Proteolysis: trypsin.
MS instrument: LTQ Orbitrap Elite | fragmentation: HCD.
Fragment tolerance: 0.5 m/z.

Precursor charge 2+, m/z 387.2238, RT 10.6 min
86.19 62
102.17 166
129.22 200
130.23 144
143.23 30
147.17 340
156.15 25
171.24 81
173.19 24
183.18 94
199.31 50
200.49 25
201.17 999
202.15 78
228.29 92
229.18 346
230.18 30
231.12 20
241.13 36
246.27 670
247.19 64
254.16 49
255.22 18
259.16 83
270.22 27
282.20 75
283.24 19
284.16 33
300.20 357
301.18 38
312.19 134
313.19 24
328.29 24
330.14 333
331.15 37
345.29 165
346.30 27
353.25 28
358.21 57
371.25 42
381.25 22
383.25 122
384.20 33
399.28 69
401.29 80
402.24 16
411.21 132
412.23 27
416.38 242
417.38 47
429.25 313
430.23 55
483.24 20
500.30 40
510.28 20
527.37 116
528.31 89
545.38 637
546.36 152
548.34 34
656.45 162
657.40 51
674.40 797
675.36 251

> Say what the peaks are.
129.22: y1-H2O, 147.17: y1, 201.17: a2, 228.29: y2-H2O, 229.18: b2, 246.27: y2, 328.29: y3-NH3, 330.14: a3, 345.29: y3, 358.21: b3, 399.28: y4-NH3, 401.29: a4, 411.21: b4-H2O, 412.23: b4-H2O isotope, 416.38: y4, 417.38: y4 isotope, 429.25: b4, 430.23: b4 isotope, 500.30: a5, 510.28: b5-H2O, 527.37: y5-H2O, 545.38: y5, 546.36: y5 isotope, 656.45: y6-H2O, 674.40: y6, 675.36: y6 isotope

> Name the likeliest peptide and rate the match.
VEEAVVK
How sure: 0.99

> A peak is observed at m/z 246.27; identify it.
The annotation at m/z 246.27 is y2, which stands for the last 2 residues (VK), charge 1+.

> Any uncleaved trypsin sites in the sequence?
No missed sites.